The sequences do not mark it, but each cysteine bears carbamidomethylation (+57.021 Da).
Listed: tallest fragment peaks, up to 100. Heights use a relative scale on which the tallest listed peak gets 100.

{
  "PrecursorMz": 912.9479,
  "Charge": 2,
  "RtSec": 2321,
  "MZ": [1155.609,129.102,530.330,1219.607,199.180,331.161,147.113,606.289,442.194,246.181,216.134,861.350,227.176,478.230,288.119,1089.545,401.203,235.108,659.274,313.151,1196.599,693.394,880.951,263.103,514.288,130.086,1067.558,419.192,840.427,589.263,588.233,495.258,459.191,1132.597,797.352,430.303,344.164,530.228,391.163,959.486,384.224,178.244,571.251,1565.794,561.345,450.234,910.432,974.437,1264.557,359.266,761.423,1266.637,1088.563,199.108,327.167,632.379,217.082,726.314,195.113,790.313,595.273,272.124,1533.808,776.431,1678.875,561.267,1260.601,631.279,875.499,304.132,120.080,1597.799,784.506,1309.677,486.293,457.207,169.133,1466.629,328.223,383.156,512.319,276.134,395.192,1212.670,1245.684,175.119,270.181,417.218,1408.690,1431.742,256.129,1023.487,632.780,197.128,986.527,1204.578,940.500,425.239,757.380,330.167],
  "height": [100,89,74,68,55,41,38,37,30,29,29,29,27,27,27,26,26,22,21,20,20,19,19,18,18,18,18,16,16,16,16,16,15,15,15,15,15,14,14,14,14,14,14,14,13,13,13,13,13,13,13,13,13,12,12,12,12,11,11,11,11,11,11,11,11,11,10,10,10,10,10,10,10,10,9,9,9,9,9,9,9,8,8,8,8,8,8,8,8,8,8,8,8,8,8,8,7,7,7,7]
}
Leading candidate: SKDFQPVM[Oxidation]DEAMALVK
Confidence: confident
Formula: C79H129N19O26S2
Share of listed intensity explained: 44%
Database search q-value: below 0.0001
Source protein: Phosphoserine aminotransferase (serC, A0A2D3L5L3)
Residues: 42-57
Observed mass: 1823.881 Da
Stretches of unproven order: S1-K2, P6-V7, M8-D9
Ion assignments:
147.113 y(1)
246.181 y(2)
359.266 y(3)
430.303 y(4)
561.345 y(5)
632.379 y(6)
761.423 y(7)
1023.487 y(9)
1219.607 y(11)
216.134 b(2)
331.161 b(3)
478.230 b(4)
606.289 b(5)
1264.557 b(11)
632.780 b(11)++
1466.629 b(13)
129.102 y(1)-H2O
130.086 y(1)-NH3
959.486 y(9)-CH4SO
1155.609 y(11)-CH4SO
199.108 b(2)-NH3
313.151 b(3)-H2O
589.263 b(5)-NH3
450.234 a(4)
880.951 parent-CH4SO++
344.164 int(PVM[Oxidation])
391.163 int(DFQ)
459.191 int(PVM[Oxidation]D)
588.233 int(PVM[Oxidation]DE)
659.274 int(PVM[Oxidation]DEA)
120.080 imm F
Likely co-fragmented peptide: LITDALEQVM[Oxidation]YPGTKK, charge 2, m/z 911.98; its peaks: b(2) 227.176, b(3) 328.223, b(5) 514.288, y(5) 530.330, y(6) 693.394, y(7) 840.427, y(9) 1067.558, y(10) 1196.599, y(11) 1309.677

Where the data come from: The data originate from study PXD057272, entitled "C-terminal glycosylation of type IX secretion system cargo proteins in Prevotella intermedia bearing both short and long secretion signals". The sample originates from Prevotella intermedia ATCC 25611 = DSM 20706. Recorded for this sample: strain: ATCC 25611; medium: brain-heart infusion and tryptic soy broth with hemin, vitamin K and cysteine; time: 24 h growth. Digestion of the proteins employed trypsin. For these measurements the instrument was Orbitrap Fusion Lumos.